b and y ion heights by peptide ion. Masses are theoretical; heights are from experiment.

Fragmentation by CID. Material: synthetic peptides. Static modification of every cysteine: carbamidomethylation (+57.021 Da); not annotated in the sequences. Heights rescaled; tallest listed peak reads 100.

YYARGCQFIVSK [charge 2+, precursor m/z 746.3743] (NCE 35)
mz[234.145] = 22 y2
mz[327.134] = 5 b2
mz[333.213] = 27 y3
mz[398.171] = 2 b3
mz[441.231] = 6 y7^2
mz[446.297] = 8 y4
mz[450.195] = 2 b7^2
mz[469.742] = 2 y8^2
mz[523.729] = 14 b8^2
mz[547.792] = 9 y9^2
mz[554.272] = 9 b4
mz[580.271] = 20 b9^2
mz[583.311] = 11 y10^2
mz[593.366] = 8 y5
mz[611.294] = 3 b5
mz[629.805] = 14 b10^2
mz[664.843] = 8 y11^2
mz[673.322] = 11 b11^2
mz[721.424] = 3 y6
mz[771.324] = 8 b6
mz[881.455] = 2 y7
mz[899.383] = 20 b7
mz[938.476] = 12 y8
mz[1046.451] = 33 b8
mz[1094.578] = 3 y9
mz[1159.535] = 81 b9
mz[1165.615] = 5 y10
mz[1258.604] = 100 b10
mz[1328.678] = 5 y11
mz[1345.636] = 23 b11

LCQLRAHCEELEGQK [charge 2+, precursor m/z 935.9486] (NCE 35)
mz[332.193] = 21 y3
mz[402.181] = 4 b3
mz[461.235] = 13 y4
mz[515.265] = 2 b4
mz[520.250] = 3 b8^2
mz[574.320] = 20 y5
mz[584.771] = 7 b9^2
mz[649.292] = 36 b10^2
mz[671.366] = 22 b5
mz[703.362] = 15 y6
mz[705.834] = 35 b11^2
mz[735.362] = 6 y12^2
mz[742.403] = 17 b6
mz[770.356] = 56 b12^2
mz[798.867] = 20 b13^2
mz[799.391] = 32 y13^2
mz[832.405] = 13 y7
mz[862.896] = 100 b14^2
mz[879.462] = 60 b7
mz[992.435] = 22 y8
mz[1039.492] = 10 b8
mz[1129.494] = 15 y9
mz[1168.535] = 30 b9
mz[1200.531] = 13 y10
mz[1297.578] = 40 b10
mz[1356.632] = 5 y11
mz[1410.662] = 26 b11
mz[1469.717] = 3 y12
mz[1539.704] = 48 b12
mz[1596.726] = 10 b13
mz[1597.775] = 9 y13
mz[1724.784] = 2 b14

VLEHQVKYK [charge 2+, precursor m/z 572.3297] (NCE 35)
mz[213.160] = 22 b2
mz[310.176] = 52 y2
mz[342.202] = 9 b3
mz[401.732] = 48 y6^2
mz[417.745] = 9 b7^2
mz[438.271] = 35 y3
mz[466.253] = 57 y7^2
mz[479.261] = 26 b4
mz[499.277] = 35 b8^2
mz[522.795] = 100 y8^2
mz[537.340] = 52 y4
mz[607.320] = 30 b5
mz[665.398] = 30 y5
mz[706.388] = 57 b6
mz[802.457] = 52 y6
mz[834.483] = 48 b7
mz[931.500] = 57 y7
mz[997.547] = 39 b8

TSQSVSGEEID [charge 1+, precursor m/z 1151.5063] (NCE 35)
mz[503.246] = 2 b5
mz[562.235] = 1 y5
mz[590.278] = 5 b6
mz[647.299] = 1 b7
mz[649.268] = 26 y6
mz[748.336] = 11 y7
mz[776.342] = 19 b8
mz[835.368] = 13 y8
mz[905.385] = 46 b9
mz[963.427] = 10 y9
mz[1018.469] = 100 b10

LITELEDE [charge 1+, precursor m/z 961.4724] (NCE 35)
mz[328.223] = 2 b3
mz[392.130] = 2 y3
mz[457.266] = 22 b4
mz[505.214] = 11 y4
mz[570.350] = 34 b5
mz[634.257] = 9 y5
mz[699.392] = 69 b6
mz[735.304] = 44 y6
mz[814.419] = 100 b7
mz[848.388] = 1 y7

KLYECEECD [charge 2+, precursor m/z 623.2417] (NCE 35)
mz[242.186] = 15 b2
mz[267.650] = 2 b4^2
mz[294.075] = 51 y2
mz[347.665] = 1 b5^2
mz[405.250] = 40 b3
mz[412.186] = 5 b6^2
mz[423.118] = 17 y3
mz[476.708] = 25 b7^2
mz[534.292] = 65 b4
mz[552.161] = 22 y4
mz[556.723] = 74 b8^2
mz[694.323] = 36 b5
mz[712.191] = 39 y5
mz[823.365] = 43 b6
mz[841.234] = 30 y6
mz[952.408] = 100 b7
mz[1004.297] = 24 y7
mz[1112.439] = 16 b8
mz[1117.381] = 7 y8

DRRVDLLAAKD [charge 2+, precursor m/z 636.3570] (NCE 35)
mz[262.140] = 2 y2
mz[321.670] = 4 b5^2
mz[333.177] = 2 y3
mz[378.212] = 1 b6^2
mz[404.214] = 3 y4
mz[434.754] = 3 b7^2
mz[470.272] = 6 b8^2
mz[505.791] = 13 b9^2
mz[517.298] = 2 y5
mz[527.305] = 6 b4
mz[569.838] = 93 b10^2
mz[578.844] = 100 y10^2
mz[630.382] = 3 y6
mz[642.332] = 5 b5
mz[745.409] = 1 y7
mz[755.416] = 1 b6
mz[868.500] = 2 b7
mz[1010.574] = 1 b9